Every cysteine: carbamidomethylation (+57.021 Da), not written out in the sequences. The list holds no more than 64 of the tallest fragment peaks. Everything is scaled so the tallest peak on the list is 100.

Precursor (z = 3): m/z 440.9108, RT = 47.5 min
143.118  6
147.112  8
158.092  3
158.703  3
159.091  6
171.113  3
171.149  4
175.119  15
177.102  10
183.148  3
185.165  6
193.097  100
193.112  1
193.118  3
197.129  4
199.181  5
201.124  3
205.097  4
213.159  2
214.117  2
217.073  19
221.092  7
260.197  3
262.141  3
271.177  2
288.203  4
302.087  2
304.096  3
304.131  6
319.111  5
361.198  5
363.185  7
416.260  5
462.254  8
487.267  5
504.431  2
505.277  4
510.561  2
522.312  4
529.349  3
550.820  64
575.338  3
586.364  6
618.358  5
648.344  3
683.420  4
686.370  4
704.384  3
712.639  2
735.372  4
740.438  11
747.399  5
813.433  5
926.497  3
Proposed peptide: GYGFRGPGLQLR [very strong]
PTMs: none | Molecular formula: C60H93N19O15 | Calculated mass: 1319.7099 Da | Share of listed intensity explained: 62% | Bonds covered: 9 of 11 | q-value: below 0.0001 | Taxon: Bos taurus | Measured neutral mass: 1319.711 Da | Order not fixed by the main ion series: G1-Y2, F4-R5
Fragment matches: [(143.118, "internal GL-CO"), (158.092, "y1-NH3"), (171.113, "internal GL"), (175.119, "y1"), (177.102, "internal GF-CO"), (193.097, "a2"), (205.097, "internal GF"), (221.092, "b2"), (271.177, "y2-NH3"), (288.203, "y2"), (361.198, "internal GFR"), (416.260, "y3"), (522.312, "y9++"), (529.349, "y4"), (550.820, "y10++"), (586.364, "y5"), (683.420, "y6"), (740.438, "y7")]

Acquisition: Organism of origin: Bos taurus. The proteins underwent trypsin digestion. Precursors were fragmented using HCD; instrument: Q Exactive HF.